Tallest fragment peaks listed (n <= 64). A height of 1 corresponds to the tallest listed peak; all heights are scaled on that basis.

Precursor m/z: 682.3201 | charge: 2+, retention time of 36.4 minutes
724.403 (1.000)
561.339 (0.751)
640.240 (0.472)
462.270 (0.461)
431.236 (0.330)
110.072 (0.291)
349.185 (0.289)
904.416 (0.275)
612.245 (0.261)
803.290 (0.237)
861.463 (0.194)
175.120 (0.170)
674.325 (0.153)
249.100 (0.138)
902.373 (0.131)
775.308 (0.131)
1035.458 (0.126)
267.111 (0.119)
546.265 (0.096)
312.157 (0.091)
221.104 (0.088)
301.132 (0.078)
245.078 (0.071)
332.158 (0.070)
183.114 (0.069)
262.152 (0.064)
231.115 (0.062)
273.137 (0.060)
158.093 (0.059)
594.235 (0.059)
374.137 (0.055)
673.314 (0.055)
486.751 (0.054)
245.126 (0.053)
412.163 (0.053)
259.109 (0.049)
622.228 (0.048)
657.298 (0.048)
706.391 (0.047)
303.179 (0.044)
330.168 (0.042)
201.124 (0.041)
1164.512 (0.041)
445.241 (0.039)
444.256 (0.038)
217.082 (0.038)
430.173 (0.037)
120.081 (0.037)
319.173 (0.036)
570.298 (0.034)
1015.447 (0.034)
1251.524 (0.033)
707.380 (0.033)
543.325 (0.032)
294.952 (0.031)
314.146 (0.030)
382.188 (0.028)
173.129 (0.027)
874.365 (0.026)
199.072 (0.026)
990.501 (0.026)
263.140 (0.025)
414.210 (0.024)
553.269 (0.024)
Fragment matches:
y1: 175.12
y2: 262.15
y3: 349.19
y4: 462.27
y5: 561.34
y6: 724.40
y7: 861.46
y7++: 431.24
y8: 990.50
y9++: 553.27
b2: 259.11
b3: 374.14
b5: 640.24
b7: 902.37
y1-NH3: 158.09
y2-NH3: 245.13
y3-NH3: 332.16
y4-H2O: 444.26
y4-NH3: 445.24
y5-H2O: 543.33
y6-H2O: 706.39
y6-NH3: 707.38
y8-H2O++: 486.75
b5-H2O: 622.23
a2: 231.12
a5: 612.25
precursor-H2O++: 673.31
LS-CO internal: 173.13
LS-H2O internal: 183.11
LS internal: 201.12
DE-CO internal: 217.08
DE internal: 245.08
EH-H2O internal: 249.10
YV internal: 263.14
EH internal: 267.11
HY-CO internal: 273.14
HY internal: 301.13
EHY-H2O internal: 412.16
EHY internal: 430.17
immonium H: 110.07
immonium F: 120.08
Best hit: [Gln->pyro-Glu]-QFDEHYVLSSR
ID confidence: almost certain, 99%
PTMs: cyclisation to pyroglutamate on the N-terminus | Calculated mass: 1362.6204 Da | Intensity explained: 77% | Backbone bonds with an ion: 9 of 10 | Taxon: Homo sapiens | Measured neutral mass: 1362.626 Da | Residues the ladder does not order: Q1-F2

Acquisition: Sample species: Homo sapiens. Fragment ions were generated by HCD.